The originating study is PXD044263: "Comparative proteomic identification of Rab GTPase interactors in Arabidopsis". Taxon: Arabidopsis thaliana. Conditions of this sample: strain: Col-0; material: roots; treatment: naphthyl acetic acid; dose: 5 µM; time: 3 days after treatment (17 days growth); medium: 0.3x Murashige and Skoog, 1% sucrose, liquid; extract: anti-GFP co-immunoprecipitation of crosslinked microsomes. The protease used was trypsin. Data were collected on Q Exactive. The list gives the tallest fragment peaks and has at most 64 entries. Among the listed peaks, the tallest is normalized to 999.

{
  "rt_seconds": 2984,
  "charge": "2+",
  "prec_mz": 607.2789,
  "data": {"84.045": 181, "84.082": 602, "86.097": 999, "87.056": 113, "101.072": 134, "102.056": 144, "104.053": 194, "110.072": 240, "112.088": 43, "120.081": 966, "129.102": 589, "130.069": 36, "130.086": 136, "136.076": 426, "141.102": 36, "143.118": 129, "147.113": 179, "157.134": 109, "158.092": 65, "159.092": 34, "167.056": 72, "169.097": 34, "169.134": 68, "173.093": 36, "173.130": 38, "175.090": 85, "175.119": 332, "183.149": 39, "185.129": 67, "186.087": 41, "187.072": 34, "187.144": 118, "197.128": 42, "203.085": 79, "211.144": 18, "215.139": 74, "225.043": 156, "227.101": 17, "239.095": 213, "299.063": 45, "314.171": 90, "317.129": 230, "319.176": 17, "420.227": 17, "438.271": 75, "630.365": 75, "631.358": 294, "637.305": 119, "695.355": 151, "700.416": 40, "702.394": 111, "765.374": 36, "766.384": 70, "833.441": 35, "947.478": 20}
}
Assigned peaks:
86.10: imm. L/I
136.08: imm. Y
175.12: y1
631.36: y5-CH4SO
317.13: b3
104.05: imm. M
695.36: y5
87.06: imm. N
702.39: y6-CH4SO
175.09: a2
203.09: b2
766.38: y6
158.09: y1-NH3
112.09: imm. R-NH3
947.48: y8-CH4SO
Proposed peptides:
1) MANMAPIM[+15.9949]YR (probable)
Mods: oxidation on M8; Mass error: -1.7 ppm; Bond coverage: 5 of 9; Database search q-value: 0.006; Neutral mass: 1212.543 Da